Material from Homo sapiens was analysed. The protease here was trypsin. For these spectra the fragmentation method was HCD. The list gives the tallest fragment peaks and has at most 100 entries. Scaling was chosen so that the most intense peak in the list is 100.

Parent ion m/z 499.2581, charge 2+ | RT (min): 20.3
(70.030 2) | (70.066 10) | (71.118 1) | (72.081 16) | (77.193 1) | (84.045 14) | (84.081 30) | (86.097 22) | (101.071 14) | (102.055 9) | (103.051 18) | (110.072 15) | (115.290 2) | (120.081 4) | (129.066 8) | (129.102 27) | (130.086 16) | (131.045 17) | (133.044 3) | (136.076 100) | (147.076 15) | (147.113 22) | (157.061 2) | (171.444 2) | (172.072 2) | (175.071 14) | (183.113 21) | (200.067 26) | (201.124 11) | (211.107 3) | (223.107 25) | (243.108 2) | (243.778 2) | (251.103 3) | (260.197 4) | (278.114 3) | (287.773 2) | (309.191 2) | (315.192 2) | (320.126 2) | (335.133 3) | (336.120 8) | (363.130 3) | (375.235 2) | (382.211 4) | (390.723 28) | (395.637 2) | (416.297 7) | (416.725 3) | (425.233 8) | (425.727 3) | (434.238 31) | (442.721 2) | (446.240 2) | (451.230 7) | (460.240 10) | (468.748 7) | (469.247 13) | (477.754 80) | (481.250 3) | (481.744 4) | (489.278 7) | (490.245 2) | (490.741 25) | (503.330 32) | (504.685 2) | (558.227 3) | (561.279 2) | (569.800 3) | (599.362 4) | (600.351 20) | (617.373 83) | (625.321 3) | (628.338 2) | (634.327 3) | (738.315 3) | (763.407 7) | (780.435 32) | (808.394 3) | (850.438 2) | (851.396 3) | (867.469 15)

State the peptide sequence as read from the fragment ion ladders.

The neutral mass calculated from the precursor m/z 499.2581 and charge 2+ is 996.502 Da.

y ions read from the C-terminal end; the starting point is water plus a proton (19.018):
y1 147.113: +128.095 = K
y2 260.197: +113.084 = L/I
y3 416.297: +156.100 = R
y4 503.330: +87.033 = S
y5 617.373: +114.043 = N
y6 780.435: +163.062 = Y
y7 867.469: +87.034 = S
Going from the last y ion to the whole peptide (MH+): 130.04 = S with the terminal +43.01

The b ions, taken from the N-terminus, build up from a proton (1.007):
b1 131.045: +130.038 = S with the terminal +43.01
b 738.315: +607.270 = residues left unassigned
b 851.396: +113.081 = L/I
Remaining mass between the last b ion and MH+ - H2O: 128.10 = K

The peptide matched here is [Carbamyl]-SSYNSRLK; its mass is calculated as 996.499 Da. The steps do not tell L from I, so the letters chosen there are not shown by the ladders.

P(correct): 99%
Fragment matches: Y immonium = 136.076, y5 = 617.373, y4 = 503.330, y6 = 780.435, y7^2 = 434.238, K-NH3 immonium = 84.081, y6^2 = 390.723, y1-H2O = 129.102, b2-H2O = 200.067, internal SY-CO = 223.107, precursor-NH3^2 = 490.741, L/I immonium = 86.097, y1 = 147.113, y5-NH3 = 600.351, a1 = 103.051, b1 = 131.045, y1-NH3 = 130.086, y7 = 867.469, y7-H2O^2 = 425.233, y3 = 416.297, y6-NH3 = 763.407, y2 = 260.197, y5-H2O = 599.362, y6-NH3^2 = 382.211, internal SY = 251.103, internal YN = 278.114, b3-H2O = 363.130, y7-NH3^2 = 425.727, b7 = 851.396, b6 = 738.315, y5^2 = 309.191, y7-NH3 = 850.438, precursor-H2O^2 = 490.245